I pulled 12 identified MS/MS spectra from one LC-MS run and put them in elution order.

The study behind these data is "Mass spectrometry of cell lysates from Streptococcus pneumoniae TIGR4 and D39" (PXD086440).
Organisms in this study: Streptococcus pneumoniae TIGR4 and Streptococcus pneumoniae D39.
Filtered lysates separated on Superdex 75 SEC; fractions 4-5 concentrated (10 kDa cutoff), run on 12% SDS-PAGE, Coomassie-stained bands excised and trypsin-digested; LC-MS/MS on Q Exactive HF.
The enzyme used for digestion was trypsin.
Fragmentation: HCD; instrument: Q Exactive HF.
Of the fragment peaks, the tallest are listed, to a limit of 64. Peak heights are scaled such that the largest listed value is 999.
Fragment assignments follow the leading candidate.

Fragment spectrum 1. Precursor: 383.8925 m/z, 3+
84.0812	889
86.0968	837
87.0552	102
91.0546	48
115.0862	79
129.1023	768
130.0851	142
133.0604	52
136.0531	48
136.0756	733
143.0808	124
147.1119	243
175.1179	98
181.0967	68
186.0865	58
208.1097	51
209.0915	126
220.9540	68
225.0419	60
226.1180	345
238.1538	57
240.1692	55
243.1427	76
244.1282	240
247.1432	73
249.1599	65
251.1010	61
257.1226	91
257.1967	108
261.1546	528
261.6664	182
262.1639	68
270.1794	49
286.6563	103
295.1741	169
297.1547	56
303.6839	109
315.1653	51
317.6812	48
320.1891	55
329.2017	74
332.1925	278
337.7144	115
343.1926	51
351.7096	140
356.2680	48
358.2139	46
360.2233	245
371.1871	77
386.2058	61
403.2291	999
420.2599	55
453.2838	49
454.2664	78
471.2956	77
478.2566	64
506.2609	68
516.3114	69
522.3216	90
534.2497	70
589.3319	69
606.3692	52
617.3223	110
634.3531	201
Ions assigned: 147.1119 is y1 +K | 261.1546 is y2 +N | 332.1925 is y3 +A | 403.2291 is y4 +A | 516.3114 is y5 +I | 257.1967 is b2 +KK | 129.1023 is b2^2+ | 356.2680 is b3 +V | 471.2956 is b4 +D | 634.3531 is b5 +Y | 317.6812 is b5^2+ | 130.0851 is y1-NH3 | 243.1427 is y2-H2O | 244.1282 is y2-NH3 | 315.1653 is y3-NH3 | 386.2058 is y4-NH3 | 240.1692 is b2-NH3 | 453.2838 is b4-H2O | 454.2664 is b4-NH3 | 617.3223 is b5-NH3 | 115.0862 is internal AA-CO | 143.0808 is internal AA | 186.0865 is internal AN | 257.1226 is internal AAN | 506.2609 is internal KVDY | 84.0812 is imm K-NH3 | 86.0968 is imm L/I | 87.0552 is imm N | 136.0756 is imm Y
Suggested sequence: KKVDYIAANK [0.99]
Modified residues: none | Calculated mass: 1148.6554 Da | Explained intensity: 70% | Taxon: Streptococcus pneumoniae | Residues whose order the peaks leave open: none

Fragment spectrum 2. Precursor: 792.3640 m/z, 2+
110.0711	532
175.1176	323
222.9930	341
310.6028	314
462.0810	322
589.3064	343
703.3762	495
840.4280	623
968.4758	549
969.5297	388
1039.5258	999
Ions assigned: 175.1176 is y1 +R | 703.3762 is y6 | 840.4280 is y7 +H | 968.4758 is y8 +Q | 1039.5258 is y9 +A | 110.0711 is imm H
Suggested sequence: EDYHAQHGLTQER [0.90]
Modified residues: none | Calculated mass: 1582.7124 Da | Explained intensity: 67% | Taxon: Streptococcus pneumoniae | Residues whose order the peaks leave open: E1-H4, G8-E12

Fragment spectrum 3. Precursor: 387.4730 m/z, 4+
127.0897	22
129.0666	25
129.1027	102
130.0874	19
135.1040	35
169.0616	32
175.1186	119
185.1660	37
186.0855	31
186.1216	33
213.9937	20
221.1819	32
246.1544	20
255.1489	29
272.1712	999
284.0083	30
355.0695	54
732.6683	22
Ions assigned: 175.1186 is y1 +R | 272.1712 is y2 +P | 186.0855 is b2 +QG | 255.1489 is y2-NH3 | 169.0616 is b2-NH3
Suggested sequence: QGYLKKTQSQIPR [0.90]
Modified residues: none | Calculated mass: 1545.8627 Da | Explained intensity: 73% | Taxon: Streptococcus pneumoniae | Residues whose order the peaks leave open: Q1-G2, Y3-I11

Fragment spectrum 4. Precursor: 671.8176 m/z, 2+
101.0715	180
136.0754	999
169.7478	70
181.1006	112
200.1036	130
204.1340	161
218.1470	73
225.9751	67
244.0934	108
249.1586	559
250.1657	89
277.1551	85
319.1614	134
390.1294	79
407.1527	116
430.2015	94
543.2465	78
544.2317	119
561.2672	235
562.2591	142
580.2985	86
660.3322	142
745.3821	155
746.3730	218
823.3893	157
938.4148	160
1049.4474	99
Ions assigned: 204.1340 is y2 +GK | 319.1614 is y3 +D | 561.2672 is y5 +NQ | 660.3322 is y6 +V | 823.3893 is y7 +Y | 938.4148 is y8 +D | 277.1551 is b2 +LY | 543.2465 is y5-H2O | 544.2317 is y5-NH3 | 1049.4474 is y9-NH3 | 249.1586 is a2 | 244.0934 is internal QD | 101.0715 is imm Q | 136.0754 is imm Y
Suggested sequence: LYQDYVNQDGK [0.99]
Modified residues: none | Calculated mass: 1341.6201 Da | Explained intensity: 69% | Taxon: Streptococcus pneumoniae | Residues whose order the peaks leave open: L1-Y2, N7-Q8, G10-K11

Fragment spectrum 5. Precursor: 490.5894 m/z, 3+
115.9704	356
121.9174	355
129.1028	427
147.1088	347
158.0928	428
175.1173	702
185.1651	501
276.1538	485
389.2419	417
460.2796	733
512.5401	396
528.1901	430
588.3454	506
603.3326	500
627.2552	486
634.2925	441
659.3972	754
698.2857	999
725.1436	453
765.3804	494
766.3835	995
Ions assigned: 175.1173 is y1 +R | 389.2419 is y3 +TI | 460.2796 is y4 +A | 588.3454 is y5 +Q | 528.1901 is b5 | 627.2552 is b6 +V | 698.2857 is b7 +A | 158.0928 is y1-NH3 | 634.2925 is b7-CH4SO
Suggested sequence: M(+15.99)GDHAVAIAQATIR [0.90]
Modified residues: oxidation on M1 | Calculated mass: 1468.7456 Da | Explained intensity: 46% | Taxon: Streptococcus pneumoniae | Residues whose order the peaks leave open: M1-A5, I8-A9, T12-I13

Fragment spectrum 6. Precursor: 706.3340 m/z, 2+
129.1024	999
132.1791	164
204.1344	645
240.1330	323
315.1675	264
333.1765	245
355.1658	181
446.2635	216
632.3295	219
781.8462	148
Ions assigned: 204.1344 is y2 +GK | 333.1765 is y3 +E | 446.2635 is y4 +L | 632.3295 is y5 +W | 129.1024 is y1-H2O | 315.1675 is y3-H2O | 240.1330 is b2-H2O | 355.1658 is b3-H2O
Suggested sequence: EKDM(+15.99)M(+15.99)LWLEGK [0.90]
Modified residues: oxidation on M4 and oxidation on M5 | Calculated mass: 1410.6523 Da | Explained intensity: 91% | Residues whose order the peaks leave open: E1-L6, G10-K11

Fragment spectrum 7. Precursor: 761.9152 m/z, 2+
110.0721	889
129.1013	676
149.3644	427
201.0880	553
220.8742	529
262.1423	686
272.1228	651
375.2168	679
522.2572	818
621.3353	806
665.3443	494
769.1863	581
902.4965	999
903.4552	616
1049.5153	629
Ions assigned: 262.1423 is y2 +DK | 375.2168 is y3 +L | 902.4965 is y8 | 201.0880 is b2 +EA | 272.1228 is b3 +A | 522.2572 is b5 +IH | 621.3353 is b6 +V | 129.1013 is y1-H2O | 903.4552 is b9-H2O | 110.0721 is imm H
Suggested sequence: EAAIHVSNVQVLDK [0.90]
Modified residues: none | Calculated mass: 1521.8151 Da | Explained intensity: 73% | Taxon: Streptococcus pneumoniae | Residues whose order the peaks leave open: E1-A2, I4-H5, S7-V11, D13-K14

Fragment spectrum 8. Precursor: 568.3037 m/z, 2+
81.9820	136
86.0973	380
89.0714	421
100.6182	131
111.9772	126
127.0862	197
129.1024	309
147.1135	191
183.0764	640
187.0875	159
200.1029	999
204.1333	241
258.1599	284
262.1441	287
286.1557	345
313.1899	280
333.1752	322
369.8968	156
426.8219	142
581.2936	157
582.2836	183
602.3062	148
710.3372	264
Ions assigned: 147.1135 is y1 +K | 262.1441 is y2 +D | 333.1752 is y3 +A | 581.2936 is y5 +TF | 710.3372 is y6 +E | 200.1029 is b2 +AQ | 313.1899 is b3 +L | 129.1024 is y1-H2O | 183.0764 is b2-NH3 | 86.0973 is imm L/I
Suggested sequence: AQLIETFADK [0.99]
Modified residues: none | Calculated mass: 1134.5921 Da | Explained intensity: 59% | Taxon: Streptococcus pneumoniae | Residues whose order the peaks leave open: A1-Q2, T6-F7

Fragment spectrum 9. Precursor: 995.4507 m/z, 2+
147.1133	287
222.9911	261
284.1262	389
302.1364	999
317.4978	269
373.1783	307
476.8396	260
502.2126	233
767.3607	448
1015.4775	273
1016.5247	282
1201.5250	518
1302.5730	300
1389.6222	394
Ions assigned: 147.1133 is y1 +K | 767.3607 is y6 | 1015.4775 is y8 +FT | 1389.6222 is y12 | 302.1364 is b3 +VSD | 284.1262 is b3-H2O
Suggested sequence: VSDVAESTGEFTSEQFEK [0.90]
Modified residues: none | Calculated mass: 1988.8851 Da | Explained intensity: 53% | Taxon: Streptococcus pneumoniae | Residues whose order the peaks leave open: V1-D3, V4-E6, S7-E10, F11-T12, S13-E17

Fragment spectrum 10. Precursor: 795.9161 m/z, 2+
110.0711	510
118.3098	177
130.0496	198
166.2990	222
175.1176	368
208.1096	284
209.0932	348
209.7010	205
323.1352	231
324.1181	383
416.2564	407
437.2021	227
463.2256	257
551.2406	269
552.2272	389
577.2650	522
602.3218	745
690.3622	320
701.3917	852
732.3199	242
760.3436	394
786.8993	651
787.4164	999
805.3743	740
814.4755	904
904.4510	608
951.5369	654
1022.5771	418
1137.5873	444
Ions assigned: 175.1176 is y1 +R | 416.2564 is y4 +GIA | 602.3218 is y6 +GE | 701.3917 is y7 +V | 814.4755 is y8 +L | 951.5369 is y9 +H | 1022.5771 is y10 +A | 1137.5873 is y11 +D | 208.1096 is b2-H2O | 209.0932 is b2-NH3 | 323.1352 is b3-H2O | 324.1181 is b3-NH3 | 437.2021 is b4-NH3 | 551.2406 is b5-H2O | 552.2272 is b5-NH3 | 786.8993 is prec-H2O^2+ | 787.4164 is prec-NH3^2+ | 110.0711 is imm H
Suggested sequence: QPDLDAHLVGEGIAR [0.99]
Modified residues: none | Calculated mass: 1589.8162 Da | Explained intensity: 70% | Taxon: Streptococcus pneumoniae | Residues whose order the peaks leave open: Q1-L4, G10-E11, G12-A14

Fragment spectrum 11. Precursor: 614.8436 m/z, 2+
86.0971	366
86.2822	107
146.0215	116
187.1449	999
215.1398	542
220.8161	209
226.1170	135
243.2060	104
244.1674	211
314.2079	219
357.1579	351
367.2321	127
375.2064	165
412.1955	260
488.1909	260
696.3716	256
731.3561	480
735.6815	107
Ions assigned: 244.1674 is y2 +PK | 375.2064 is y3 +M | 731.3561 is y7 | 215.1398 is b2 +TI | 314.2079 is b3 +V | 367.2321 is b4-H2O | 187.1449 is a2 | 226.1170 is internal PGA | 357.1579 is internal PGAM | 86.0971 is imm L/I
Suggested sequence: TIVALPGAMMPK [0.90]
Modified residues: none | Calculated mass: 1227.6719 Da | Explained intensity: 72% | Taxon: Streptococcus pneumoniae | Residues whose order the peaks leave open: T1-I2, A4-L5, P6-M9, P11-K12

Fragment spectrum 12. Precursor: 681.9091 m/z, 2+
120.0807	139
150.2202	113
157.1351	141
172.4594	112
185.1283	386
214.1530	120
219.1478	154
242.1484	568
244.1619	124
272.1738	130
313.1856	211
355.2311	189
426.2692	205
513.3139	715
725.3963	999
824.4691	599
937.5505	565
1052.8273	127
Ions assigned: 272.1738 is y2 +PR | 513.3139 is y4 +LQ | 725.3963 is y6 +PD | 824.4691 is y7 +V | 937.5505 is y8 +I | 185.1283 is b2 +IA | 426.2692 is b4 +LQ | 157.1351 is a2 | 242.1484 is internal LQ | 313.1856 is internal ALQ
Suggested sequence: IALQIVPDLQPR [0.99]
Modified residues: none | Calculated mass: 1361.8031 Da | Explained intensity: 81% | Taxon: Streptococcus pneumoniae | Residues whose order the peaks leave open: I1-A2, L3-Q4, P7-D8, L9-Q10, P11-R12